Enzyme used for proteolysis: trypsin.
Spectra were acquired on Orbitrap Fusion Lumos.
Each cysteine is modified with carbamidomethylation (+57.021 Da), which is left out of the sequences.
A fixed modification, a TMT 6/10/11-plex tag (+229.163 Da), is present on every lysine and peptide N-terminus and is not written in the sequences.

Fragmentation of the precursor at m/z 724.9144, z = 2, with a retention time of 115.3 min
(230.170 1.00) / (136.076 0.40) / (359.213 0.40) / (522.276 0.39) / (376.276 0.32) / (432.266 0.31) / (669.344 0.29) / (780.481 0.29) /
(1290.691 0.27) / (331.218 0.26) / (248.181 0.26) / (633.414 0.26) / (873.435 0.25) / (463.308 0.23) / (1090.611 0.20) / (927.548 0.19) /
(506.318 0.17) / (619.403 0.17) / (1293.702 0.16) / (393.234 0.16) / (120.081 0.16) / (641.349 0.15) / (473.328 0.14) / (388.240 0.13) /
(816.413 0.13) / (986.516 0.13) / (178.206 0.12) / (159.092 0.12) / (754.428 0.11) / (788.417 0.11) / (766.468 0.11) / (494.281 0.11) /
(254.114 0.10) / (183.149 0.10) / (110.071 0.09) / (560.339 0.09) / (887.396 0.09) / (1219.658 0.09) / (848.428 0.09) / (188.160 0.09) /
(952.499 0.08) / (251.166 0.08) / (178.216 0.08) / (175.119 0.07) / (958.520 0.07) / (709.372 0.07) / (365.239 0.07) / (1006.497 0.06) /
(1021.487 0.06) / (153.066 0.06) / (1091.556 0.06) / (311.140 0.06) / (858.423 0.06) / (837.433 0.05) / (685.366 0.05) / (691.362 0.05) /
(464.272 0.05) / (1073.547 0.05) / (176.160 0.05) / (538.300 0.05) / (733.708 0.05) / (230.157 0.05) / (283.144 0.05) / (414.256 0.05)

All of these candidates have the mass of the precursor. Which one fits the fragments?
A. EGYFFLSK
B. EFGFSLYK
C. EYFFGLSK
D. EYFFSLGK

Choose C, EYFFGLSK.

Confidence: 99%
Matched peaks:
376.276: y1
463.308: y2
633.414: y4
780.481: y5
927.548: y6
1090.611: y7
359.213: b1
522.276: b2
669.344: b3
816.413: b4
873.435: b5
986.516: b6
1073.547: b7
331.218: a1
494.281: a2
641.349: a3
788.417: a4
958.520: a6
283.144: int YF-CO
311.140: int YF
120.081: immonium F
136.076: immonium Y
230.170: intact tag